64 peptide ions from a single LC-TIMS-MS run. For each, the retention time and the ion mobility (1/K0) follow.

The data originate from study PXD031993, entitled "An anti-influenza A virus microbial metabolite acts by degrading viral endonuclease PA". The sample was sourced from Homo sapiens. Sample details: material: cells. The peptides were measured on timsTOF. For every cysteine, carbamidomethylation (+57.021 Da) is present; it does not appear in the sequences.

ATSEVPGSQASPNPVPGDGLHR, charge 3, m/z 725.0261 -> 1/K0 0.905, RT 26.6 min
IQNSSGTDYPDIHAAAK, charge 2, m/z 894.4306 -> 1/K0 1.117, RT 19.9 min
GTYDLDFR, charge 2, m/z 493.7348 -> 1/K0 0.837, RT 38.6 min
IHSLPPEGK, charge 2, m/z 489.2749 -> 1/K0 0.815, RT 8.8 min
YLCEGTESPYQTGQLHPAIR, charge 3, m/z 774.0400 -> 1/K0 0.985, RT 37.0 min
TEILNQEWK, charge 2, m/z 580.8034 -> 1/K0 0.908, RT 35.9 min
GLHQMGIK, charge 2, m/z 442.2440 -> 1/K0 0.827, RT 11.1 min
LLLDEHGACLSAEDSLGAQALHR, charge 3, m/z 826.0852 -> 1/K0 1.084, RT 50.4 min
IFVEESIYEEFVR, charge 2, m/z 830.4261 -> 1/K0 1.084, RT 77.3 min
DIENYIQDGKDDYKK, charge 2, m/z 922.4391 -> 1/K0 1.117, RT 29.0 min
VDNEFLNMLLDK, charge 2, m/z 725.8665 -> 1/K0 1.004, RT 81.1 min
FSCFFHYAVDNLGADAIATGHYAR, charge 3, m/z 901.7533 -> 1/K0 1.163, RT 65.9 min
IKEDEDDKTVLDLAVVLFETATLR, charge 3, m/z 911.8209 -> 1/K0 1.036, RT 89.6 min
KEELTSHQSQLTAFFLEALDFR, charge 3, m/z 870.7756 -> 1/K0 0.985, RT 83.8 min
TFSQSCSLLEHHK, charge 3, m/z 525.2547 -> 1/K0 0.800, RT 18.6 min
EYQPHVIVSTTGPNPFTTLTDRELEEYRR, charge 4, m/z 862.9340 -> 1/K0 1.021, RT 61.3 min
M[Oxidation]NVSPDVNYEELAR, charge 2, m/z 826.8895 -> 1/K0 1.075, RT 40.1 min
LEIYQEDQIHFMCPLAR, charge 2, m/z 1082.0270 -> 1/K0 1.242, RT 63.9 min
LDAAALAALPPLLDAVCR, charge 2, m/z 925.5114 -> 1/K0 1.141, RT 86.7 min
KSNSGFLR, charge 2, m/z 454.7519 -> 1/K0 0.802, RT 9.9 min
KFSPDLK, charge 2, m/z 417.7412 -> 1/K0 0.782, RT 10.8 min
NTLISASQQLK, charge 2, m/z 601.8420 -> 1/K0 0.962, RT 29.9 min
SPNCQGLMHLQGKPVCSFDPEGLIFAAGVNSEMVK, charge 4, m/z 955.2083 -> 1/K0 0.982, RT 76.9 min
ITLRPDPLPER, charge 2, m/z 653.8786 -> 1/K0 0.977, RT 33.7 min
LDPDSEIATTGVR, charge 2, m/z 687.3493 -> 1/K0 0.979, RT 32.4 min
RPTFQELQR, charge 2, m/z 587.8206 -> 1/K0 0.907, RT 17.4 min
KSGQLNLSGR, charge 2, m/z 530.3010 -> 1/K0 0.870, RT 9.6 min
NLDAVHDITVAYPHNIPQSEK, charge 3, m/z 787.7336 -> 1/K0 1.002, RT 44.0 min
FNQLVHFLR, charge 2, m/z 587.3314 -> 1/K0 0.964, RT 46.7 min
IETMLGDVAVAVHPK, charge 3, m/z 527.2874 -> 1/K0 0.876, RT 53.0 min
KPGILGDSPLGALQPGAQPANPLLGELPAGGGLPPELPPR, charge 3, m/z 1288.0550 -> 1/K0 1.174, RT 83.0 min
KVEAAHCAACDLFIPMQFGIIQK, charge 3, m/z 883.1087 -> 1/K0 1.001, RT 70.7 min
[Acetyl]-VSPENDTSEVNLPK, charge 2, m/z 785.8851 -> 1/K0 1.049, RT 33.1 min
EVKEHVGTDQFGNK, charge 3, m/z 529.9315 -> 1/K0 0.791, RT 9.4 min
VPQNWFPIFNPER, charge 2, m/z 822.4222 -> 1/K0 1.053, RT 78.1 min
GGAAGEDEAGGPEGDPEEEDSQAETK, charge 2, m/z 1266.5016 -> 1/K0 1.222, RT 13.7 min
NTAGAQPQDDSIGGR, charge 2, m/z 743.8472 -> 1/K0 0.967, RT 10.3 min
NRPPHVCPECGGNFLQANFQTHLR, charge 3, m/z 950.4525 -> 1/K0 1.139, RT 41.0 min
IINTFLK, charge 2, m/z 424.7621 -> 1/K0 0.785, RT 39.4 min
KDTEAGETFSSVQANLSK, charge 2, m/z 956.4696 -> 1/K0 1.139, RT 32.6 min
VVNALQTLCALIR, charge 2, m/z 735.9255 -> 1/K0 1.022, RT 83.7 min
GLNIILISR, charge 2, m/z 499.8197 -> 1/K0 0.862, RT 60.4 min
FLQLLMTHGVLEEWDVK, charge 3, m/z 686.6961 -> 1/K0 0.937, RT 80.2 min
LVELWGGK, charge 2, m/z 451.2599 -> 1/K0 0.792, RT 44.6 min
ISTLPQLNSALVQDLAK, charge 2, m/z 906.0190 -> 1/K0 1.166, RT 75.3 min
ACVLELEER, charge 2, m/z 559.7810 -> 1/K0 0.910, RT 34.7 min
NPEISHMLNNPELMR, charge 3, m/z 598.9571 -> 1/K0 0.840, RT 46.3 min
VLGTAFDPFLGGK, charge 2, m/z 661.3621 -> 1/K0 0.965, RT 69.2 min
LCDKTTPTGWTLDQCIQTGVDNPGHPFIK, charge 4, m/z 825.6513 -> 1/K0 0.999, RT 57.6 min
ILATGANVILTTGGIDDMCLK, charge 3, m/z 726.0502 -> 1/K0 1.033, RT 74.0 min
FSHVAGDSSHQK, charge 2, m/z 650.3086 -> 1/K0 0.996, RT 6.4 min
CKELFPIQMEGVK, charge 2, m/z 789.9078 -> 1/K0 1.062, RT 50.4 min
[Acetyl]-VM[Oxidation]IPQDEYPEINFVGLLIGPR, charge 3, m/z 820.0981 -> 1/K0 0.987, RT 84.7 min
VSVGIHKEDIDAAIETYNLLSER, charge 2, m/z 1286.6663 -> 1/K0 1.340, RT 68.9 min
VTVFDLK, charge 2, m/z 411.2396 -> 1/K0 0.766, RT 44.2 min
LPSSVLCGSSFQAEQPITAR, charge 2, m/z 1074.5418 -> 1/K0 1.217, RT 53.9 min
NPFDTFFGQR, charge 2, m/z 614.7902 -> 1/K0 0.914, RT 64.8 min
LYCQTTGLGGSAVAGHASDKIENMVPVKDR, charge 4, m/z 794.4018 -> 1/K0 1.067, RT 42.2 min
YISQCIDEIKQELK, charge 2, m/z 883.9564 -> 1/K0 1.164, RT 50.7 min
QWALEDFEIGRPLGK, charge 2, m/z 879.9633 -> 1/K0 1.174, RT 68.2 min
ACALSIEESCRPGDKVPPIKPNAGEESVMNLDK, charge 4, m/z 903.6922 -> 1/K0 0.970, RT 45.2 min
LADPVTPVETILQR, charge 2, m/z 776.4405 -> 1/K0 1.045, RT 66.2 min
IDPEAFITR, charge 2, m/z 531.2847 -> 1/K0 0.849, RT 50.9 min
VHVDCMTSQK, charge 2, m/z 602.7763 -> 1/K0 0.932, RT 8.4 min